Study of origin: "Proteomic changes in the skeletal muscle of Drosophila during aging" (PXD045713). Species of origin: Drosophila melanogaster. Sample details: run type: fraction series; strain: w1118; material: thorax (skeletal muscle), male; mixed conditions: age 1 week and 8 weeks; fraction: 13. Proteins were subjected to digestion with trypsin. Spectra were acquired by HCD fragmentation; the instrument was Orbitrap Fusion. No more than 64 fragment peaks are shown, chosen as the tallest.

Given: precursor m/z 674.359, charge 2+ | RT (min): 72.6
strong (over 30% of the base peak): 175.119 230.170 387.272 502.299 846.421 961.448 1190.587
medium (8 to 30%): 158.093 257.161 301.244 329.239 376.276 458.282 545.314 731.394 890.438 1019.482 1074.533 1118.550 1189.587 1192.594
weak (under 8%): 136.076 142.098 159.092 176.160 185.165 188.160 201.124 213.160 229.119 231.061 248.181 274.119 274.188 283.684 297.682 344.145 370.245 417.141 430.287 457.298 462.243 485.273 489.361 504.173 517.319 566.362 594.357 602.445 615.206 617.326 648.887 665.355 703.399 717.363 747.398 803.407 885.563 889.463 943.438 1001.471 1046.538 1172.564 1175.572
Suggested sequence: (+229.16)-VESWDDLVR - 99%
Calculated mass: 1346.7033 Da
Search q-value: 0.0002
Protein: Clathrin heavy chain (Chc, P29742)
Location: 1148-1156
Neutral mass: 1346.703 Da
Residues the ladder does not order: none
Marked peaks:
b6 961.448
y3 387.272
y1 175.119
intact tag 230.170
y4 502.299
b5 846.421
b2 458.282
b1 329.239
a1 301.244
b3 545.314
y7 890.438
y8 1019.482
b7 1074.533
y2-NH3 257.161
y1-NH3 158.093
b4 731.394
immonium W 159.092
y2 274.188
a2 430.287
internal LV-CO 185.165
a4 703.399
internal DL 229.119
internal WDD 417.141
y6 803.407
y8-H2O 1001.471
y3-NH3 370.245
internal SWDD 504.173
y5 617.326
y4-NH3 485.273
a3 517.319
parent-H2O++ 665.355
internal LV 213.160
b6-H2O 943.438
a7 1046.538
internal DL-CO 201.124
internal SW 274.119
internal DDL 344.145
internal DD 231.061